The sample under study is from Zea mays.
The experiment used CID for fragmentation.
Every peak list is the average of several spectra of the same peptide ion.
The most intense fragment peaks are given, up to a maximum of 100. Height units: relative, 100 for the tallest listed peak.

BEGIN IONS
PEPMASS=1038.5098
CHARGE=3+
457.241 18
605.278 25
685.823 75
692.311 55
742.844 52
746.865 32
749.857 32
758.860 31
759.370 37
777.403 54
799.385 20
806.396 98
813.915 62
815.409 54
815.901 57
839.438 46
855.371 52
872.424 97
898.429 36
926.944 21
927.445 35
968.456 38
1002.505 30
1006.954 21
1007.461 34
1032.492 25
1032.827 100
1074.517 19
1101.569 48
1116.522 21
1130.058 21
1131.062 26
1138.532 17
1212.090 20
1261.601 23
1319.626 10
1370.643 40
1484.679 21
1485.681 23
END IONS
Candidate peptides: {"NVSRPWVYVC[Carbamidomethyl]GPTINPTGFLYSDSDIR": "99%"}
Mods: carbamidomethylation on C10
Share of listed intensity explained: 83%
Cleavages seen: 13 of 26
Organism: Zea mays
Peak identities: y5 = 605.28 | y6 = 692.31 | y7 = 855.37 | y8 = 968.46 | y12 = 1370.64 | y12^2 = 685.82 | y13 = 1484.68 | y13^2 = 742.84 | y14^2 = 799.39 | y16^2 = 898.43 | y17^2 = 926.94 | y18^2 = 1006.95 | b4 = 457.24 | b7 = 839.44 | b8 = 1002.51 | b9 = 1101.57 | b10 = 1261.60 | b13^2 = 758.86 | b14^2 = 815.41 | b15^2 = 872.42 | b20^2 = 1130.06 | b13-H2O^2 = 749.86 | b14-H2O^2 = 806.40 | precursor-H2O^3 = 1032.49 | precursor-NH3^3 = 1032.83 | b13^2 13C = 759.37 | b14^2 13C = 815.90 | y17^2 13C = 927.45 | y18^2 13C = 1007.46 | y13 13C = 1485.68